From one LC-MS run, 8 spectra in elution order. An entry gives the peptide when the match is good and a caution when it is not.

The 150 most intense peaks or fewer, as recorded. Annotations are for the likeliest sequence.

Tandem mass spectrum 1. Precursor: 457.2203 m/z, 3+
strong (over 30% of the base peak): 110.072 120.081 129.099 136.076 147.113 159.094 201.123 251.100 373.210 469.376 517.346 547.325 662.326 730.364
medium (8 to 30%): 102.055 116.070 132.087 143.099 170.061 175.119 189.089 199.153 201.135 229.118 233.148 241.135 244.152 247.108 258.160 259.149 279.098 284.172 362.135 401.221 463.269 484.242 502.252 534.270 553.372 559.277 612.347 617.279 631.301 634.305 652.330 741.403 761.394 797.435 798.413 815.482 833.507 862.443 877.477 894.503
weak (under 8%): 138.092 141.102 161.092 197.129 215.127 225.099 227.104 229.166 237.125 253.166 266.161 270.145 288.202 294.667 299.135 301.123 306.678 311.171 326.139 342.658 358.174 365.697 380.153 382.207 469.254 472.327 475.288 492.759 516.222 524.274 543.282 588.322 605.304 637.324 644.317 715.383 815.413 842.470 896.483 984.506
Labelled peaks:
147.113 → y1
284.172 → y2
534.270 → y4
605.304 → y5
662.326 → y6
761.394 → y7
862.443 → y8
229.118 → b2
266.161 → y2-18
644.317 → y6-18
326.139 → b3-18
102.055 → a1
201.123 → a2
110.072 → imm H
136.076 → imm Y
Likeliest peptide: EVDYTVGAYSHK picked at isotope +1 99%
PTMs: none
Chemical formula: C61H89N15O21

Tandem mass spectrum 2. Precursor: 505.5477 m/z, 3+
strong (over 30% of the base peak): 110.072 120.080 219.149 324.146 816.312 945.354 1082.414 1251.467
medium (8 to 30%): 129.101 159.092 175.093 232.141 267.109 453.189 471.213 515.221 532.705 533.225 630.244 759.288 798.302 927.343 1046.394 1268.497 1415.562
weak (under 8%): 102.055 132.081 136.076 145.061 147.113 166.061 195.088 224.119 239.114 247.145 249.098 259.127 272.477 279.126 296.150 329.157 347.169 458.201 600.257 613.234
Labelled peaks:
232.141 → y2
347.169 → y3
533.225 → y5
630.244 → y6
759.288 → y7
816.312 → y8
945.354 → y9
1082.414 → y10
1268.497 → y11
1415.562 → y12
247.145 → b2
329.157 → y3-18
458.201 → y4-18
515.221 → y5-18
798.302 → y8-18
927.343 → y9-18
532.705 → y10-18^2
1251.467 → y11-17
219.149 → a2
239.114 → int HE-28
249.098 → int HE-18
267.109 → int HE
296.150 → int WH-28
324.146 → int WH
453.189 → int WHE
471.213 → int FWH
600.257 → int FWHE
102.055 → imm E
110.072 → imm H
120.080 → imm F
159.092 → imm W
Likeliest peptide: VFWHEGEN(-nh3)GEDGR 75%

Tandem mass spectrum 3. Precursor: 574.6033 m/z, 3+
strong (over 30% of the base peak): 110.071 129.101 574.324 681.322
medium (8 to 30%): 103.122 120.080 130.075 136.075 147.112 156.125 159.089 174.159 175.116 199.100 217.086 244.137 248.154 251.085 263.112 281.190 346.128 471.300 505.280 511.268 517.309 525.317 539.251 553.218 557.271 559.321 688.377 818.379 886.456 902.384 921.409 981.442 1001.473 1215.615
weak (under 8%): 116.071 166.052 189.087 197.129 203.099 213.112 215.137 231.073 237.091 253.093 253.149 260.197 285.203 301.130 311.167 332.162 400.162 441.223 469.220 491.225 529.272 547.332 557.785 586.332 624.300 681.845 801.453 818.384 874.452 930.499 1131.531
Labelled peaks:
175.116 → y1
471.300 → y4
586.332 → y5
886.456 → y7
1001.473 → y8
557.785 → y9^2
1215.615 → y10
681.845 → y11^2
285.203 → y2-18
110.071 → imm H
120.080 → imm F
136.075 → imm Y
Likeliest peptide: DDQFTLDYHDPAKR picked at isotope +1 98%
PTMs: none
Chemical formula: C75H109N21O26

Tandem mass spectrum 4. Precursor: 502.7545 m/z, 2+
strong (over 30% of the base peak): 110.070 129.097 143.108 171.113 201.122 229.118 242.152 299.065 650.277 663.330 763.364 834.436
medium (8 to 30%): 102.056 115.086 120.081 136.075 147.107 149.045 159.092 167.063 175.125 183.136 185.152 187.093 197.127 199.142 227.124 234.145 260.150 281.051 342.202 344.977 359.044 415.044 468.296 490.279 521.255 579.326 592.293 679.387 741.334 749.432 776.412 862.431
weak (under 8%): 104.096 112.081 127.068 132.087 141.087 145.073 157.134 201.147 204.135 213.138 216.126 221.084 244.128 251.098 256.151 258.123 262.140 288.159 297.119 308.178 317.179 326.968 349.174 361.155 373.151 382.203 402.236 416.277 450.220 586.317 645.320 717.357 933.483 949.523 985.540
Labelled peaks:
262.140 → y2
349.174 → y3
650.277 → y6
763.364 → y7
862.431 → y8
933.483 → y9
242.152 → b3
244.128 → y2-18
115.086 → a2
120.081 → imm F
Likeliest peptide: AAVIFN(-nh3)GSDK 65%

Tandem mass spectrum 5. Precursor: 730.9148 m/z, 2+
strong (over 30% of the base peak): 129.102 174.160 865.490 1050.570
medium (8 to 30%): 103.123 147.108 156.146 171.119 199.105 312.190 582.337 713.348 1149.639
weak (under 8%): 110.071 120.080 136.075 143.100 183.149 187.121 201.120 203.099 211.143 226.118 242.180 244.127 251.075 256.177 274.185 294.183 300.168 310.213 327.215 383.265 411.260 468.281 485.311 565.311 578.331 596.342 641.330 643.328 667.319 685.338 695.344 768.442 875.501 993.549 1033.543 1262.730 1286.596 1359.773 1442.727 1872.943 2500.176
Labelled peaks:
993.549 → y9
1149.639 → y10
1262.730 → y11
1359.773 → y12
199.105 → b2
312.190 → b3
129.102 → y1-18
294.183 → b3-18
120.080 → imm F
Likeliest peptide: TPIRFAQTQALSK 50%

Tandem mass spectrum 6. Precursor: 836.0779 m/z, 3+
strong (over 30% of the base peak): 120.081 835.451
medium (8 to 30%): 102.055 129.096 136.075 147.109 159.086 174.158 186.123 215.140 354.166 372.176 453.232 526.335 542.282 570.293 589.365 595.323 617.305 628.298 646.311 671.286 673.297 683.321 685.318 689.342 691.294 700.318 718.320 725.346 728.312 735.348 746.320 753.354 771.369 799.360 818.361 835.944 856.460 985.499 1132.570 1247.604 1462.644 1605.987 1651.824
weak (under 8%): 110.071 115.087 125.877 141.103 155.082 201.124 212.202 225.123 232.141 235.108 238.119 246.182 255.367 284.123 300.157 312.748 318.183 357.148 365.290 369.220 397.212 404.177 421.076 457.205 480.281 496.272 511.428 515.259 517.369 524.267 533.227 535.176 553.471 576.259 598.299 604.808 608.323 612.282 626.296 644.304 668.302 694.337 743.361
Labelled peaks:
246.182 → y2
480.281 → y4
856.460 → y7
985.499 → y8
1132.570 → y9
1247.604 → y10
372.176 → b3
542.282 → b5
689.342 → b6
225.123 → b2-18
354.166 → b3-18
453.232 → b4-18
524.267 → b5-18
102.055 → a1
215.140 → a2
300.157 → int EVA
318.183 → int VAF
457.205 → int PSASN
120.081 → imm F
136.075 → imm Y
Likeliest peptide: EIEVAFPSASNIDFEFTQYAVK picked at isotope +1 90%
PTMs: none
Chemical formula: C116H169N25O37

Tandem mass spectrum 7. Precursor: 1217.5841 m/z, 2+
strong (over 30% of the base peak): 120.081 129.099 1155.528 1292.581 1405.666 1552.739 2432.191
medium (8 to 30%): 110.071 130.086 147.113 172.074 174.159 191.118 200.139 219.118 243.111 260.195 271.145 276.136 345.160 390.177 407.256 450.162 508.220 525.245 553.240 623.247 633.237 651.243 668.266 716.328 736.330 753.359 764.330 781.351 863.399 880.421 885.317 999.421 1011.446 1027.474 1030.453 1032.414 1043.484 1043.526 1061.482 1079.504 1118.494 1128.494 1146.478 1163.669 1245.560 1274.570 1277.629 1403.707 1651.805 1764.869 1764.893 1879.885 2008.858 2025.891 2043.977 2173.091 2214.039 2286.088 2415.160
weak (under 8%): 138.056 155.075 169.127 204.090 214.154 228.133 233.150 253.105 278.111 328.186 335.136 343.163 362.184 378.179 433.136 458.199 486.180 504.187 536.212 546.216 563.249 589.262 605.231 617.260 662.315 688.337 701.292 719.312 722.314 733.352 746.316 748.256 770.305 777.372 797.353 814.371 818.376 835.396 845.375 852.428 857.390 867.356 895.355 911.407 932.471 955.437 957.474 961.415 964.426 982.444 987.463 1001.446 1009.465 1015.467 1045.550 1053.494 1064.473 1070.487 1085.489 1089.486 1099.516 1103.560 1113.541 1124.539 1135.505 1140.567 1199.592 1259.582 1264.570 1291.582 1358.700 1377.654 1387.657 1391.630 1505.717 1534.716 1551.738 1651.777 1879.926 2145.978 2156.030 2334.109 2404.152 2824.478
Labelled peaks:
147.113 → y1
260.195 → y2
777.372 → y13^2
2043.977 → y17
2286.088 → y20
276.136 → b3
390.177 → b4
553.240 → b5
668.266 → b6
781.351 → b7
880.421 → b8
1140.567 → b10
1277.629 → b11
130.086 → y1-17
1099.516 → y19-17^2
536.212 → b5-17
651.243 → b6-17
764.330 → b7-17
863.399 → b8-17
191.118 → a2
362.184 → a4
525.245 → a5
753.359 → a7
852.428 → a8
328.186 → int DLV
335.136 → int GNY
450.162 → int GNYD
110.071 → imm H
120.081 → imm F
Likeliest peptide: FAGNYDLVFLHCEVSLCDFIK picked at isotope +1 99%
PTMs: none
Chemical formula: C113H165N25O31S2

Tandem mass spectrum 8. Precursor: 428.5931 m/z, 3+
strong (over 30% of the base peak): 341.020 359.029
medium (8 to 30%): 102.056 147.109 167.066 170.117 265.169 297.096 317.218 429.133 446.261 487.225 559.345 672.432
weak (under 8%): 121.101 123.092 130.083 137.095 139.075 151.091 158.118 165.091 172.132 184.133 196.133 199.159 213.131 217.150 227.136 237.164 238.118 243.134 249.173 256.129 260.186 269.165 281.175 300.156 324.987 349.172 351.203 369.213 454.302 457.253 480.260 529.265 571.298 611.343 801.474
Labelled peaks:
317.218 → y3
446.261 → y4
559.345 → y5
672.432 → y6
801.474 → y7
256.129 → b3
369.213 → b4
611.343 → b6
238.118 → b3-18
351.203 → b4-18
300.156 → int LEG
102.056 → imm E
Likeliest peptide: GPTLIELLEGLK picked at isotope +1 99%
PTMs: none
Chemical formula: C59H103N13O18

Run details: Protease used: trypsin.